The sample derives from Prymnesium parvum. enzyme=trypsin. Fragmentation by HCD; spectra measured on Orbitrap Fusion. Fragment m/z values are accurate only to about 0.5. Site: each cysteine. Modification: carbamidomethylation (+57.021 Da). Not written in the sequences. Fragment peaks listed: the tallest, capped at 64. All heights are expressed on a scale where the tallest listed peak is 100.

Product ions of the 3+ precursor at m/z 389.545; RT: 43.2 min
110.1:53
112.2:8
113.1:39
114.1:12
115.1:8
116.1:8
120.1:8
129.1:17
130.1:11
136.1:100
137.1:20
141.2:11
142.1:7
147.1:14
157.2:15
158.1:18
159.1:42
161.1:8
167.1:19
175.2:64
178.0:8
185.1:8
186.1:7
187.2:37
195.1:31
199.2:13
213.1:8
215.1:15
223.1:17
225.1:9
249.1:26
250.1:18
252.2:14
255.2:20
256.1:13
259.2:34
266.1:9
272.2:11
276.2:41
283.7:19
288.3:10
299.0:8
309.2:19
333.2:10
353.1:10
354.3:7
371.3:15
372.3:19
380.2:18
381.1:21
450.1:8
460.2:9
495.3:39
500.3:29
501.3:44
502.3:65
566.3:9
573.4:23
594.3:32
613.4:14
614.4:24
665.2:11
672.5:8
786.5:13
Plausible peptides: {"DAGHNVAILTR": "confident, 99%"}
Mods: none; Explained intensity: 45%; Protein match: Opine dehydrogenase domain-containing protein (AB1Y20_015147, A0AB34K0I1); Location: 21-31; Measured neutral mass: 1165.613 Da; Order not shown by the fragments: D1-A2, G3-H4
Fragment matches: 110.1 imm H, 157.2 y1-H2O, 158.1 y1-NH3, 159.1 a2, 175.2 y1, 187.2 b2, 195.1 y3 2+, 259.2 y2-NH3, 276.2 y2, 333.2 b7 2+, 371.3 y3-H2O, 372.3 y3-NH3, 381.1 b4, 495.3 b5, 502.3 y4, 573.4 y5, 594.3 b6, 665.2 b7, 672.5 y6, 786.5 y7